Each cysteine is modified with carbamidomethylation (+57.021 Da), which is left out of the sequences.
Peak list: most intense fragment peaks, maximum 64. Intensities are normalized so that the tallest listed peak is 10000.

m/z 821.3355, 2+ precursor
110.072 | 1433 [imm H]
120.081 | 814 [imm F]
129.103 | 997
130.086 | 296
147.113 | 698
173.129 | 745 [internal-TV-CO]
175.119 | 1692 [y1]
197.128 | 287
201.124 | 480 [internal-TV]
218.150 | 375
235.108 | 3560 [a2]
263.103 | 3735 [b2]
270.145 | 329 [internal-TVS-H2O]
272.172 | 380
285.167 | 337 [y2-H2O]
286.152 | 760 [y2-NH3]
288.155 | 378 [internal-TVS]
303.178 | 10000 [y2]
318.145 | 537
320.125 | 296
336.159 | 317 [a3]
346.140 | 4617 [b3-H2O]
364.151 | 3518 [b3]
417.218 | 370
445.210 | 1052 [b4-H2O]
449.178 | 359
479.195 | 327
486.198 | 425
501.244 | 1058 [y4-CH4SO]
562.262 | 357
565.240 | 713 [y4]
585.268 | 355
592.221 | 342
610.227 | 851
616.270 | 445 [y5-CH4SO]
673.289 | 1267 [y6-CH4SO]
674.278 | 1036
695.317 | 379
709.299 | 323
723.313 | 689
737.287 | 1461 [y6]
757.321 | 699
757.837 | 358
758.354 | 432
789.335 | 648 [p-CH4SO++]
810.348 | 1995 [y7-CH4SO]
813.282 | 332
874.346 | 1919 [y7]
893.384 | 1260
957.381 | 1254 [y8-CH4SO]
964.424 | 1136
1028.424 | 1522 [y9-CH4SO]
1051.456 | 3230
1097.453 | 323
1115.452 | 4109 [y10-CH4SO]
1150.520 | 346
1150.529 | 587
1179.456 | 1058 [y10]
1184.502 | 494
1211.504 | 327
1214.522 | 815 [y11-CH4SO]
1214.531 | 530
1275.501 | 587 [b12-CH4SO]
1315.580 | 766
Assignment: DFTVSAM[Oxidation]HGDM[Oxidation]DQR, 99%
Elemental formula: C65H100N20O26S2
Calculated mass: 1640.6559 Da
Intensity explained: 72%
Observed mass: 1640.656 Da
Order not shown by the fragments: D1-F2, S5-M7, G9-D10, M11-D12

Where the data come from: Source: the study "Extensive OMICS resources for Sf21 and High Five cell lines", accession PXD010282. The study's record names Spodoptera frugiperda and Trichoplusia ni. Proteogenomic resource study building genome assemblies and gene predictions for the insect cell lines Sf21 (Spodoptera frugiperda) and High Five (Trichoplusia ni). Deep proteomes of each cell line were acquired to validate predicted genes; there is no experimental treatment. Conditions of this sample: strain: Sf21; material: cells; extract: tryptic peptides, high pH reversed-phase prefractionated; method: MaxQuant Andromeda peak list, HCD FTMS. enzyme=trypsin. Multiply charged fragments may be listed at their singly charged m/z, since the data were charge-deconvoluted.